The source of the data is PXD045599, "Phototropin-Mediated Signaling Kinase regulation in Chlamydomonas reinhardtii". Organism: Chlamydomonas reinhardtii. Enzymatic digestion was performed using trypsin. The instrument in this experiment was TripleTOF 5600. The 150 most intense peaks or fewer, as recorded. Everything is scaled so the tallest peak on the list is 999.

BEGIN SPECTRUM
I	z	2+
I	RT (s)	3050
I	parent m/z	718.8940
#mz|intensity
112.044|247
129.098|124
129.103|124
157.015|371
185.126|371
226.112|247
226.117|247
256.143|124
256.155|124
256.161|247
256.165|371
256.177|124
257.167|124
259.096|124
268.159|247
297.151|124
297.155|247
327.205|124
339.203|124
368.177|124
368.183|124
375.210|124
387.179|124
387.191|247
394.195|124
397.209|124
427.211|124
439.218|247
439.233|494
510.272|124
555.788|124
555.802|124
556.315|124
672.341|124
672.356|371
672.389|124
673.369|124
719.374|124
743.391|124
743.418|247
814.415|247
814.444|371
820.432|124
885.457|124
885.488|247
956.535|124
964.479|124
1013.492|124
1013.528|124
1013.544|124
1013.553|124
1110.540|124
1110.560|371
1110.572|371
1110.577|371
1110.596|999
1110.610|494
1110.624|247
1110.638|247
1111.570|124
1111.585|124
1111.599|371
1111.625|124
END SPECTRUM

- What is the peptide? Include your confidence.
  AIAAPGAAAAPAVEEK - confident

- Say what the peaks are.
  129.103 (y1-H2O); 185.126 (b2); 226.117 (internal APG); 256.165 (b3); 257.167 (b3+i); 297.155 (internal AAPG); 327.205 (b4); 339.203 (internal APAV); 387.191 (y3-H2O); 397.209 (internal PAVE); 439.233 (internal PGAAAA); 555.788 (y12^2); 672.356 (y6); 743.391 (y7); 814.444 (y8); 885.457 (y9); 1013.528 (y11); 1110.577 (y12)

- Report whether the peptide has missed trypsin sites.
  None were missed.

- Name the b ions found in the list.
  b2, b3 and b4.

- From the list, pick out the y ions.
  y6, y7, y8, y9, y11 and y12.

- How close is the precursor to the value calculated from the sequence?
  The calculated m/z equals 718.8908; accordingly, the error equals +4.4 ppm.